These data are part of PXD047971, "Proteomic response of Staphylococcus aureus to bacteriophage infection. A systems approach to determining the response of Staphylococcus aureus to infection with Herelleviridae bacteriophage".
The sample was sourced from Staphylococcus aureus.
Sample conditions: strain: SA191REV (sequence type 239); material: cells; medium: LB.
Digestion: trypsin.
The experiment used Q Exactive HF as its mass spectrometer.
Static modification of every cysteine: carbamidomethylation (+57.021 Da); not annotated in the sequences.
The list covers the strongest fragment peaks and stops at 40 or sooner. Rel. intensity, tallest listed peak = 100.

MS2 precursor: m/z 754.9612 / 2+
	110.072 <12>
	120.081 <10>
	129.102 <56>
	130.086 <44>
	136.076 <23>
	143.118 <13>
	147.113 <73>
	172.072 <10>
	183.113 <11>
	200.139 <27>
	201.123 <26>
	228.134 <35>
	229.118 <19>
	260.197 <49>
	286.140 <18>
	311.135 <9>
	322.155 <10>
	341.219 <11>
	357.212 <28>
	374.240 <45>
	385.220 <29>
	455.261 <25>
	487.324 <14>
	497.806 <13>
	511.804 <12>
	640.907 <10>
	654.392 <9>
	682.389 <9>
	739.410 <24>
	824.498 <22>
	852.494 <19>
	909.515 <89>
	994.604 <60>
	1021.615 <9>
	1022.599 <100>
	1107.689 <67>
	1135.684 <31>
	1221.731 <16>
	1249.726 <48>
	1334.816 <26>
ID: IDRPSIGIGLINLK
Posterior probability: 99%
Modifications: none; Theoretical neutral mass: 1507.9086 Da; Cleavages seen: 10 of 13; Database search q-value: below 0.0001; Neutral mass: 1507.908 Da; Residues the ladder does not order: I1-D2, P4-I6
Peak identities:
b10	1022.599
b9	909.515
y1	147.113
a11	1107.689
a10	994.604
y1-H2O	129.102
y2	260.197
b12	1249.726
y3	374.240
y1-NH3	130.086
int. IN	228.134
b11	1135.684
b3	385.220
y3-NH3	357.212
int. IN-CO	200.139
a2	201.123
b9++	455.261
b7	739.410
a8	824.498
b2	229.118
b8	852.494
a12	1221.731
y4	487.324
b10++	511.804
int. LIN	341.219
y12++	640.907
a6	654.392
b6	682.389